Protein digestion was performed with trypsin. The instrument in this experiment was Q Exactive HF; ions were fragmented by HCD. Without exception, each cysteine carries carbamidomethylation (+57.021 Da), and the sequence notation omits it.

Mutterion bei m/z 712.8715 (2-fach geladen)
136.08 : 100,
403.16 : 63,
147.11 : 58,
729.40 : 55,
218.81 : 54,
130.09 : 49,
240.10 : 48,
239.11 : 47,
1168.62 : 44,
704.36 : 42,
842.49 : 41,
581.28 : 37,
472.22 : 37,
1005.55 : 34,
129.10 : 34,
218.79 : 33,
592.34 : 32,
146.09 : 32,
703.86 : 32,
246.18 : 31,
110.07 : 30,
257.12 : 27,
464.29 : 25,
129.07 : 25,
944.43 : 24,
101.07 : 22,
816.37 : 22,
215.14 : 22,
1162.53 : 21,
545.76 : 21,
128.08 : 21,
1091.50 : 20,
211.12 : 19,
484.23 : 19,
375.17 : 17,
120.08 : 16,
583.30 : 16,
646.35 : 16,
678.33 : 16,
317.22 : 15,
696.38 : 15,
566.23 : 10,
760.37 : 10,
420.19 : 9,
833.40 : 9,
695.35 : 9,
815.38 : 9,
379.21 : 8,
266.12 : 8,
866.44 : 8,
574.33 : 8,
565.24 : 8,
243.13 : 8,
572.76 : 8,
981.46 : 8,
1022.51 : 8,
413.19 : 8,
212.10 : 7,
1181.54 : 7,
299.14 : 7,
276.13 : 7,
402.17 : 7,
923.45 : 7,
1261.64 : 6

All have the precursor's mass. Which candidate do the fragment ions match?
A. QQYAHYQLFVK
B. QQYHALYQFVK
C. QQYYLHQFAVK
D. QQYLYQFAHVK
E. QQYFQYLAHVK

C, i.e. QQYYLHQFAVK. Matched b and y ions stand at 6 for A, 6 for B, 12 for C, 7 for D and 6 for E.

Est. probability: 99%
Peak assignments: 136.08 -> immonium Y, 403.16 -> b3-NH3, 147.11 -> y1, 729.40 -> y6, 130.09 -> y1-NH3, 240.10 -> b2-NH3, 239.11 -> b2-H2O, 1168.62 -> y9, 704.36 -> prec-NH3++, 842.49 -> y7, 581.28 -> b9-H2O++, 472.22 -> b7-H2O++, 1005.55 -> y8, 129.10 -> y1-H2O, 592.34 -> y5, 703.86 -> prec-H2O++, 246.18 -> y2, 110.07 -> immonium H, 257.12 -> b2, 464.29 -> y4, 944.43 -> b7-NH3, 101.07 -> a1, 816.37 -> b6-NH3, 1162.53 -> b9-NH3, 545.76 -> b8-H2O++, 1091.50 -> b8-NH3, 484.23 -> internal HQFA, 120.08 -> immonium F, 678.33 -> b5-H2O, 317.22 -> y3, 566.23 -> b4-NH3, 420.19 -> b3, 833.40 -> b6, 815.38 -> b6-H2O, 379.21 -> internal LHQ, 266.12 -> internal HQ, 565.24 -> b4-H2O, 413.19 -> internal HQF, 276.13 -> internal QF, 402.17 -> b3-H2O